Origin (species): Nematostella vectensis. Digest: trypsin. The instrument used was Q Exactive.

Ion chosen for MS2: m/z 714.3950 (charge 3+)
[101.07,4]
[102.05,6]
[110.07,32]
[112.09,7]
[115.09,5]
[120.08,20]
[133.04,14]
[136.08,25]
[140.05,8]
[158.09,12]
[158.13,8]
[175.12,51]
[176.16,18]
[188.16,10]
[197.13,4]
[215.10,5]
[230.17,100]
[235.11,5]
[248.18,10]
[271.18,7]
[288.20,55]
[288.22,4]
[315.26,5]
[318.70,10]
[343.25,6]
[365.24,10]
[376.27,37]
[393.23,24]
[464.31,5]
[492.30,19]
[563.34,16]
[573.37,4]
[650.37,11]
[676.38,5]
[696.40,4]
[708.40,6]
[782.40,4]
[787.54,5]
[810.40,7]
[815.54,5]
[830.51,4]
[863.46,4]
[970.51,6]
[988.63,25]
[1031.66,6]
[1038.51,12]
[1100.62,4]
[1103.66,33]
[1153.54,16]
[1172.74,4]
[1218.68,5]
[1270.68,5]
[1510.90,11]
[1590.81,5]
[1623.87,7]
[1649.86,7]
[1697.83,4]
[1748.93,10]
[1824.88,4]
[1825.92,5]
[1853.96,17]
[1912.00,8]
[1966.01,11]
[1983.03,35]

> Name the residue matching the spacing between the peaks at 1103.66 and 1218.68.
That is a gap of 115.02, so it matches aspartate (D) (residue mass 115.03).

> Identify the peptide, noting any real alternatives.
(tmt)-YVASC(cam)LDDIK(tmt)TELR
Match confidence: very strong
Other candidates: n/a

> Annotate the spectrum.
tag ion at 230.17; y(2) at 288.20; y(1) at 175.12; y(7) at 1103.66; imm(Y) at 136.08; y(6) at 988.63; b(1) at 393.23; b(2) at 492.30; b(12) at 1853.96; b(8) at 1153.54; b(3) at 563.34; imm(C(cam)) at 133.04; y(1)-NH3 at 158.09; b(7) at 1038.51; b(4) at 650.37; y(13) at 1748.93; a(1) at 365.24; imm(R-NH3) at 112.09; b(10) at 1623.87; y(2)-NH3 at 271.18; b(5) at 810.40; y(12) at 1649.86; imm(E) at 102.05; a(2) at 464.31; y(8) at 1218.68; a(5) at 782.40

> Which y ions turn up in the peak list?
y1, y2, y6, y7, y8, y12 and y13.

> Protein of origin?
AP-3 complex subunit delta (NEMVEDRAFT_v1g114271, A7SDJ0), residues 24 to 37.

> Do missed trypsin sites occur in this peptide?
The peptide has 1, after K10.